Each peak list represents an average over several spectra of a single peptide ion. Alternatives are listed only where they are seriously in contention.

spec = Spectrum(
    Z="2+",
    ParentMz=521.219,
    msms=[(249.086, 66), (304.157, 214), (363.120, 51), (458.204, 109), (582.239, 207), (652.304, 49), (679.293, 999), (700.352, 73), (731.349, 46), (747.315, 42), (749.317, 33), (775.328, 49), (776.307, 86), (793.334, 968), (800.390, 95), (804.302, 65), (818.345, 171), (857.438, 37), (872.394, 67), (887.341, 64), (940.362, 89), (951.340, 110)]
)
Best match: TM[Oxidation]NPYDER
Reliability: 99%
PTMs: oxidation on M2
Molecular formula: C42H64N12O17S
Theoretical neutral mass: 1040.4233 Da
Matched intensity: 74%
Order taken from the database: Y5-D6, E7-R8
Annotation: {"249.086": "b2", "304.157": "y2", "363.120": "b3", "582.239": "y4", "679.293": "y5", "775.328": "y6-H2O", "776.307": "y6-NH3", "793.334": "y6", "940.362": "y7"}

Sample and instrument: The sample comes from Zea mays. MS2 fragmentation method: CID.